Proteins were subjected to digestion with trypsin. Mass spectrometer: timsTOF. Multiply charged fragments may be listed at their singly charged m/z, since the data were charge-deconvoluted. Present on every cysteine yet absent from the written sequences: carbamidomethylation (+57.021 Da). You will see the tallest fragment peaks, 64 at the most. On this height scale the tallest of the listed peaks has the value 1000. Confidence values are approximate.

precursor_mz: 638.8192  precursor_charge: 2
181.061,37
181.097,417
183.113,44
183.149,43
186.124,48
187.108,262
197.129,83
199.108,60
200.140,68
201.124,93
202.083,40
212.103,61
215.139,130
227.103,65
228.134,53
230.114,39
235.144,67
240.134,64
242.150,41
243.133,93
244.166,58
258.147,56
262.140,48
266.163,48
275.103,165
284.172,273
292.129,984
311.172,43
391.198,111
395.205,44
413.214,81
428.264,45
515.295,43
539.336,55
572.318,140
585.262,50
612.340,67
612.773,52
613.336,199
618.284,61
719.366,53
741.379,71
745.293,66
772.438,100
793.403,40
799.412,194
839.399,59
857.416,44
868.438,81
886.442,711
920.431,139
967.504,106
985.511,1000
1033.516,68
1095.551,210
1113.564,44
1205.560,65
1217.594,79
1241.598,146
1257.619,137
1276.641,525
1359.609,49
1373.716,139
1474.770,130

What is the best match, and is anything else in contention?
YQVSWSLEHK
Match probability: 99%

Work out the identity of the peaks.
183.11 is int SL-H2O; 187.11 is int VS; 200.14 is int QV-CO; 201.12 is int SL; 215.14 is int LE-CO; 228.13 is int QV; 243.13 is int LE; 266.16 is y2-H2O; 275.10 is b2-NH3; 284.17 is y2; 292.13 is b2; 391.20 is b3; 395.21 is y3-H2O; 413.21 is y3; 613.34 is y5; 799.41 is y6; 868.44 is y7-H2O; 886.44 is y7; 967.50 is y8-H2O; 985.51 is y8; 1095.55 is y9-H2O; 1113.56 is y9

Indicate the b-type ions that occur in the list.
b2 and b3.

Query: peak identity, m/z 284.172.
The peak at m/z 284.172 is y2: the last 2 residues (HK), charge 1+.

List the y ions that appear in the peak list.
y2, y3, y5, y6, y7, y8 and y9.